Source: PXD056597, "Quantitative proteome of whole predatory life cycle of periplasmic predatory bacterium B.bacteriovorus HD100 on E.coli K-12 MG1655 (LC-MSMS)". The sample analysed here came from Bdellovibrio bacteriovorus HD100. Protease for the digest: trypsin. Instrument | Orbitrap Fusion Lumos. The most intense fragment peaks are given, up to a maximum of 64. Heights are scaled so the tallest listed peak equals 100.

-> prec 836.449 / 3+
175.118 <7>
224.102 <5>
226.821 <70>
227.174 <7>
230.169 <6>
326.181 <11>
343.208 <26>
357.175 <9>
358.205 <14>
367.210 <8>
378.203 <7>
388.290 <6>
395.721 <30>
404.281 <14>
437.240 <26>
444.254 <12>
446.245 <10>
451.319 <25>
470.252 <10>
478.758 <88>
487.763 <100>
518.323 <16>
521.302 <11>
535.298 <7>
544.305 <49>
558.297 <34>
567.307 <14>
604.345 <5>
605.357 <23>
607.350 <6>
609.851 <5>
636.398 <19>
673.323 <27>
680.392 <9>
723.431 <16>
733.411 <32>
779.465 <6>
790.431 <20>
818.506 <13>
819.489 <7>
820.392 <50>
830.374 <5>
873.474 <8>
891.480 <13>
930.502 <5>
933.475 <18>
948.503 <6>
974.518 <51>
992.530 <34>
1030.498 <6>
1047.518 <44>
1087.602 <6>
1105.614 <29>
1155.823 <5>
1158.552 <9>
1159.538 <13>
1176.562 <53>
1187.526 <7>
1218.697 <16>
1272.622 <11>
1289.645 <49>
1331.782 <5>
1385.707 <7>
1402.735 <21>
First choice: [TMTpro]-VGGSQGTTILIENLFDNTPAR - 99%
Mods: a TMTpro tag on the N-terminus
Molecular formula: C103[13C]7H180N28[15N]2O36
Monoisotopic mass: 2506.3352 Da
Share of listed intensity explained: 53%
Bond coverage: 18 of 20
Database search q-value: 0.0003
Source protein: DNA mismatch repair protein MutL (mutL, Q6MMR0)
Protein positions: 140-160
Peak annotations:
175.12 y1+
343.21 y3+
444.25 y4+
558.30 y5+
673.32 y6+
820.39 y7+
933.48 y8+
1047.52 y9+
1176.56 y10+
1289.65 y11+
1402.74 y12+
404.28 b1+
518.32 b3+
605.36 b4+
733.41 b5+
790.43 b6+
891.48 b7+
992.53 b8+
1105.61 b9+
1218.70 b10+
1331.78 b11+
326.18 y3-NH3+
1030.50 y9-NH3+
1158.55 y10-H2O+
1159.54 y10-NH3+
1272.62 y11-NH3+
1385.71 y12-NH3+
873.47 b7-H2O+
974.52 b8-H2O+
1087.60 b9-H2O+
227.17 internal-IL
357.18 internal-IEN